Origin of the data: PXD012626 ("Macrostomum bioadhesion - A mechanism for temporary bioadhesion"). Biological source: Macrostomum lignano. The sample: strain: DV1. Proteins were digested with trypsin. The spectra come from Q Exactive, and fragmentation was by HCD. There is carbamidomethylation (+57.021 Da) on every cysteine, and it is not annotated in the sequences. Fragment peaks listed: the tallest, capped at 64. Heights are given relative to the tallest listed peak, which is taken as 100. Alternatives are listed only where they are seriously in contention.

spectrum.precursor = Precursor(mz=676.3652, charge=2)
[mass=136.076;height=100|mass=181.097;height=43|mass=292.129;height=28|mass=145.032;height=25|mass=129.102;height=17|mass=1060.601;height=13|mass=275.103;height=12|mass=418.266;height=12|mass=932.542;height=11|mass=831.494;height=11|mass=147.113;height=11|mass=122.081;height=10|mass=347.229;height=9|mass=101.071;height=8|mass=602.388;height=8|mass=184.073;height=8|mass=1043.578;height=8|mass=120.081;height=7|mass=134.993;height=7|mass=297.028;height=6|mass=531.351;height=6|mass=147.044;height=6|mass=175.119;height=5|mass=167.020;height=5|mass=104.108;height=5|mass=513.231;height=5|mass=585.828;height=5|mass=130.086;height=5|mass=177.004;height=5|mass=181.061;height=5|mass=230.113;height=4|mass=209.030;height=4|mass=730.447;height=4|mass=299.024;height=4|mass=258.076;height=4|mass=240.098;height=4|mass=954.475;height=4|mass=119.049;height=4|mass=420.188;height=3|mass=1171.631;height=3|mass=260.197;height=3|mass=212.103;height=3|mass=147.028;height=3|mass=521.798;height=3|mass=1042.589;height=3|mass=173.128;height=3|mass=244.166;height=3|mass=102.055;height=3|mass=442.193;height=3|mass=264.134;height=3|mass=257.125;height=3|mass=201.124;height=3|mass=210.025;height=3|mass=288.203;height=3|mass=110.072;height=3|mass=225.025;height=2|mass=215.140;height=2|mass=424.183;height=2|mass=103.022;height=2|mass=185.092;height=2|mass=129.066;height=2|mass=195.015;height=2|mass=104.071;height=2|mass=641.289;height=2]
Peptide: YQQTTQALASLK
P(correct): 99%
Mods: none; Precursor error: +1.1 ppm; Bond coverage: 10 of 11; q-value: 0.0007; Precursor neutral mass: 1350.716 Da; Residues whose order the peaks leave open: Y1-Q2
Explained peaks:
[mass=136.076;height=100 [imm Y]|mass=181.097;height=43 [unknown]|mass=292.129;height=28 [b2]|mass=145.032;height=25 [unknown]|mass=129.102;height=17 [y1-H2O]|mass=1060.601;height=13 [y10]|mass=275.103;height=12 [b2-NH3]|mass=418.266;height=12 [y4]|mass=932.542;height=11 [y9]|mass=831.494;height=11 [y8]|mass=147.113;height=11 [y1]|mass=122.081;height=10 [unknown]|mass=347.229;height=9 [y3]|mass=101.071;height=8 [imm Q]|mass=602.388;height=8 [y6]|mass=184.073;height=8 [unknown]|mass=1043.578;height=8 [y10-NH3]|mass=120.081;height=7 [unknown]|mass=134.993;height=7 [unknown]|mass=297.028;height=6 [unknown]|mass=531.351;height=6 [y5]|mass=147.044;height=6 [unknown]|mass=175.119;height=5 [unknown]|mass=167.020;height=5 [unknown]|mass=104.108;height=5 [unknown]|mass=513.231;height=5 [unknown]|mass=585.828;height=5 [y11-H2O++]|mass=130.086;height=5 [y1-NH3]|mass=177.004;height=5 [unknown]|mass=181.061;height=5 [unknown]|mass=230.113;height=4 [QT internal]|mass=209.030;height=4 [unknown]|mass=730.447;height=4 [y7]|mass=299.024;height=4 [unknown]|mass=258.076;height=4 [unknown]|mass=240.098;height=4 [unknown]|mass=954.475;height=4 [unknown]|mass=119.049;height=4 [unknown]|mass=420.188;height=3 [b3]|mass=1171.631;height=3 [y11-NH3]|mass=260.197;height=3 [y2]|mass=212.103;height=3 [QT-H2O internal]|mass=147.028;height=3 [unknown]|mass=521.798;height=3 [y10-H2O++]|mass=1042.589;height=3 [y10-H2O]|mass=173.128;height=3 [SL-CO internal]|mass=244.166;height=3 [unknown]|mass=102.055;height=3 [unknown]|mass=442.193;height=3 [unknown]|mass=264.134;height=3 [a2]|mass=257.125;height=3 [QQ internal]|mass=201.124;height=3 [SL internal]|mass=210.025;height=3 [unknown]|mass=288.203;height=3 [unknown]|mass=110.072;height=3 [unknown]|mass=225.025;height=2 [unknown]|mass=215.140;height=2 [unknown]|mass=424.183;height=2 [unknown]|mass=103.022;height=2 [unknown]|mass=185.092;height=2 [unknown]|mass=129.066;height=2 [unknown]|mass=195.015;height=2 [unknown]|mass=104.071;height=2 [unknown]|mass=641.289;height=2 [unknown]]